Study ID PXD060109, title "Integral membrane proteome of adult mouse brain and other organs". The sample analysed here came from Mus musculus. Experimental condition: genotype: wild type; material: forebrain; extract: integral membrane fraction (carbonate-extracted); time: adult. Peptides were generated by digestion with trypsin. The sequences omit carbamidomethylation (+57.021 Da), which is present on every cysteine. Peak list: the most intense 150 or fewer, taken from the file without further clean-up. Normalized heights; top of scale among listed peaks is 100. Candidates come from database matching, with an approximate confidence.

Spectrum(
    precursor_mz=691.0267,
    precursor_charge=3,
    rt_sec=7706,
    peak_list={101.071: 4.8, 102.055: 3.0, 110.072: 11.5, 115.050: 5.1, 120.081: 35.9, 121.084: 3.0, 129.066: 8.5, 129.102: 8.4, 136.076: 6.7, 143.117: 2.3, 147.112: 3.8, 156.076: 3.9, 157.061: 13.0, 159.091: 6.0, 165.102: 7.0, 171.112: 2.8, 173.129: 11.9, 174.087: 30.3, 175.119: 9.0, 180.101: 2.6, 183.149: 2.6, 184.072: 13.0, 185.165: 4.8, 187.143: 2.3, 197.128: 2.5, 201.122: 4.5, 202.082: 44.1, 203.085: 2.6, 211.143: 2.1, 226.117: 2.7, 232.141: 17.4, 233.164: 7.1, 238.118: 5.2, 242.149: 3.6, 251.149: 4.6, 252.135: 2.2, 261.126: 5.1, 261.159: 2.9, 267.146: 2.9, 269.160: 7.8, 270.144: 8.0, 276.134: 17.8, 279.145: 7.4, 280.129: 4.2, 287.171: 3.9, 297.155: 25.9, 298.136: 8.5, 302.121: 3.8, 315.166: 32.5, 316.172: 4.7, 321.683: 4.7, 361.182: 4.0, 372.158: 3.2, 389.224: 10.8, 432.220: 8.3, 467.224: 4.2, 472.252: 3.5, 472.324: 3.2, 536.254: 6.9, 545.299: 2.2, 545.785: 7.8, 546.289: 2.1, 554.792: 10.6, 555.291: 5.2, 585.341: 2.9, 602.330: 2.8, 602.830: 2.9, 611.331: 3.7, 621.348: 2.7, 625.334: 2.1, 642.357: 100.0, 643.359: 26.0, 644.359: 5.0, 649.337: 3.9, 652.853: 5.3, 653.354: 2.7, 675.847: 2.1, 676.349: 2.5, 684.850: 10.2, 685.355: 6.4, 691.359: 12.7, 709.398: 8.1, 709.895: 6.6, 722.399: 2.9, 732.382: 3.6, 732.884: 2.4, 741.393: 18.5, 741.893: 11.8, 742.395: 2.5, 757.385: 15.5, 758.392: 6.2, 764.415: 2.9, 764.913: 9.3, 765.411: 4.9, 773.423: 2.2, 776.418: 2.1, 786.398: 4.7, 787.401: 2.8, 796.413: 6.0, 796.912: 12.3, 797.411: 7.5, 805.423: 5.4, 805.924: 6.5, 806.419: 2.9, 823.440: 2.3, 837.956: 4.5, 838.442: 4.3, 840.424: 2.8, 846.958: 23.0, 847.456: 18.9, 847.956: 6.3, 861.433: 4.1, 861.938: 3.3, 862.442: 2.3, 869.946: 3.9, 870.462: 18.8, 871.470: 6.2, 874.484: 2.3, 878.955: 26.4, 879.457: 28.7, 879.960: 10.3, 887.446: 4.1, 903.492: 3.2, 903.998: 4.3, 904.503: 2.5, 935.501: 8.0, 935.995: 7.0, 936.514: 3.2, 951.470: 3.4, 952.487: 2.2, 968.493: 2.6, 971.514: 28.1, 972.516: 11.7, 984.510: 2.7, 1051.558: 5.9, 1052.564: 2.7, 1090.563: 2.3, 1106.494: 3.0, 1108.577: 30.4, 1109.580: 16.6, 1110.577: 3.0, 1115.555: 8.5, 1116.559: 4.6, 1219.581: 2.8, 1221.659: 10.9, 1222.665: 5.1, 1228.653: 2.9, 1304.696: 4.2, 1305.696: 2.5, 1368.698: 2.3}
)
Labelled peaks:
ion	m/z
y1+ +R	175.119
y2+ +G	232.141
y3+ +E	361.182
y4+ +A	432.220
y5+ +L	545.299
y6+ +P	642.357
y6++	321.683
y7+ +D	757.385
y8+ +L	870.462
y9+ +T	971.514
y10+ +H	1108.577
y10++	554.792
y11+ +I	1221.659
y11++	611.331
y12+ +M[Oxidation]	1368.698
y12++	684.850
y13++ +L	741.393
y14++ +Q	805.423
y15++ +F	878.955
y16++ +I	935.501
b2+ +NS	202.082
b3+ +I	315.166
y6-NH3+	625.334
y10-H2O+	1090.563
y10-H2O++	545.785
y11-H2O++	602.330
y12-CH4SO+	1304.696
y12-CH4SO++	652.853
y12-H2O++	675.847
y13-CH4SO++	709.398
y13-H2O++	732.382
y14-CH4SO++	773.423
y14-H2O++	796.413
y14-NH3++	796.912
y15-CH4SO++	846.958
y15-H2O++	869.946
b2-H2O+	184.072
b3-H2O+	297.155
b3-NH3+	298.136
b11-NH3++	649.337
a2+	174.087
a3+	287.171
int. SI-CO	173.129
int. PL-CO	183.149
int. SI	201.122
int. PL	211.143
int. IF-CO	233.164
int. QL	242.149
int. IH	251.149
int. LM[Oxidation]	261.126
int. IF	261.159
int. FQ	276.134
int. HTLD	467.224
int. FQLM[Oxidation]	536.254
imm Q	101.071
imm E	102.055
imm H	110.072
imm F	120.081
imm F M+1	121.084
b2+ M+1	203.085
b3+ M+1	316.172
y10-H2O++ M+1	546.289
y10++ M+1	555.291
y11-H2O++ M+1	602.830
y6+ M+1	643.359
y6+ M+2	644.359
y12-CH4SO++ M+1	653.354
y12-H2O++ M+1	676.349
y12++ M+1	685.355
y13-CH4SO++ M+1	709.895
y13-H2O++ M+1	732.884
y13++ M+1	741.893
y13++ M+2	742.395
y7+ M+1	758.392
y14-NH3++ M+1	797.411
y14++ M+1	805.924
y14++ M+2	806.419
y15-CH4SO++ M+1	847.456
y15-CH4SO++ M+2	847.956
y8+ M+1	871.470
y15++ M+1	879.457
y15++ M+2	879.960
y16++ M+1	935.995
y9+ M+1	972.516
y10+ M+1	1109.580
y10+ M+2	1110.577
y11+ M+1	1222.665
y12-CH4SO+ M+1	1305.696
Candidate: NSIFQLM[Oxidation]IHTLDPLAEGR
Probability: 99%
Alternatives: none
PTMs: oxidation on M7 | Elemental formula: C91H147N25O28S | Theoretical neutral mass: 2070.0568 Da | Precursor error: +0.7 ppm | Explained intensity: 77% | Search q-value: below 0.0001